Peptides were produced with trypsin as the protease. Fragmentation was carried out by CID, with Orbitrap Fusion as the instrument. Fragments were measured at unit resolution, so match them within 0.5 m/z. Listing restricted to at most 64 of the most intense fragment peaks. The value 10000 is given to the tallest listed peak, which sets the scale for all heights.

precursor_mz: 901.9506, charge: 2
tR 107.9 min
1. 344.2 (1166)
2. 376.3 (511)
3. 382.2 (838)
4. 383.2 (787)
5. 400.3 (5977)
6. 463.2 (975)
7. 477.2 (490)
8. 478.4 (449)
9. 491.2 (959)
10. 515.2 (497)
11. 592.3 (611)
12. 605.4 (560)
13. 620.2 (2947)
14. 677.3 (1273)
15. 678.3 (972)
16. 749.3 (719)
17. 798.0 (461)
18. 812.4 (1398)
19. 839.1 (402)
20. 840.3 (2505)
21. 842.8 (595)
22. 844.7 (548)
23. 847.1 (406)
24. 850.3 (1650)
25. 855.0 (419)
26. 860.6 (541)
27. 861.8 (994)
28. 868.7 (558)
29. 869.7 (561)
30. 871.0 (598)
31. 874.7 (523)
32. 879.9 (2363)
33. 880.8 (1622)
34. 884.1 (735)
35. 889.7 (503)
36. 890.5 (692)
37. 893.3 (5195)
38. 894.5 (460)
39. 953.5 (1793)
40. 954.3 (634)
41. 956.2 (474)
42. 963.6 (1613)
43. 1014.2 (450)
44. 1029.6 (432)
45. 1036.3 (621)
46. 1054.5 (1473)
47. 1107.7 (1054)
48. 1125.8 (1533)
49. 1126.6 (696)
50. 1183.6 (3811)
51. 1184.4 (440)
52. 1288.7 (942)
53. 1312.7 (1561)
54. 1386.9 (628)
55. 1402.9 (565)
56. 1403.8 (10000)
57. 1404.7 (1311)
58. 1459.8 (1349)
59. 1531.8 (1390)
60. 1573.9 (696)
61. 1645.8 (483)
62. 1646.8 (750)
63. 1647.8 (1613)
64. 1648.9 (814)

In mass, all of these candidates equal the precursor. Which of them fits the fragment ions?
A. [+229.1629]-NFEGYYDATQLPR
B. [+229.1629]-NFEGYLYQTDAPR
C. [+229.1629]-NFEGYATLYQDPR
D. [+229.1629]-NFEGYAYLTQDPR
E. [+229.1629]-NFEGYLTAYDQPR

Final answer: E, [+229.1629]-NFEGYLTAYDQPR. Matched b and y ions stand at 13 for A, 14 for B, 16 for C, 14 for D and 21 for E.

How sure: 99%
Fragment ions:
- b1, 344.2
- y3-H2O, 382.2
- y3, 400.3
- a2, 463.2
- b2, 491.2
- y4, 515.2
- b3, 620.2
- b4, 677.3
- y6, 749.3
- a5, 812.4
- b5, 840.3
- y7, 850.3
- p-H2O^2+, 893.3
- b6, 953.5
- b6 isotope, 954.3
- y8, 963.6
- b7, 1054.5
- b8-H2O, 1107.7
- b8, 1125.8
- y10, 1183.6
- y10 isotope, 1184.4
- b9, 1288.7
- y11, 1312.7
- b10, 1403.8
- b10 isotope, 1404.7
- y12, 1459.8
- b11, 1531.8